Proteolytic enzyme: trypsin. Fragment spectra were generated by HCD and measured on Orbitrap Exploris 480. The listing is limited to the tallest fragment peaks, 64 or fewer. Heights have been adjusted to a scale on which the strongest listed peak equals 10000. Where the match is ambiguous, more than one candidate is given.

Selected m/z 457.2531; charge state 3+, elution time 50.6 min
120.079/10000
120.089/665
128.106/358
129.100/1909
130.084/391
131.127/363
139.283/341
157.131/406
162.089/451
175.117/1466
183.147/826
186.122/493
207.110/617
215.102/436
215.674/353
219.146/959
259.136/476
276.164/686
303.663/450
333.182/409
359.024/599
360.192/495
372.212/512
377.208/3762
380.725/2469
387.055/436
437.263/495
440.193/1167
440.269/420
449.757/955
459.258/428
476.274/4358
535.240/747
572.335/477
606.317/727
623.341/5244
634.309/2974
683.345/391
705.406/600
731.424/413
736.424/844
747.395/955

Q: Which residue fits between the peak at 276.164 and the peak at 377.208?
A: The spacing of 101.044 matches threonine (T), whose residue mass is 101.048.

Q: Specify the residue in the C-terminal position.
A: R (arginine).

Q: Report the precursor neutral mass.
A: 1368.737 Da, obtained as 3 × (m/z − 1.00728).

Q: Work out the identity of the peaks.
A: 175.117: y1 +R | 276.164: y2 +T | 377.208: y3 +T | 476.274: y4 +V | 623.341: y5 +F | 736.424: y6 +I | 535.240: b5 | 634.309: b6 +V | 747.395: b7 +I | 259.136: y2-NH3 | 606.317: y5-NH3 | 303.663: y5-NH3^2 | 207.110: a2 | 186.122: int. GK | 120.079: immonium F

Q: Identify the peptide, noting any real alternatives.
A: FSGKDVIFVTTR
Conf.: 99%
Competing matches: none in contention

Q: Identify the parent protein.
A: Small ribosomal subunit protein eS7x (RPS7C, Q8LD03), residues 88 to 99; number of other genes with the same peptide: 1.

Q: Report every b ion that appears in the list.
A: b5, b6 and b7.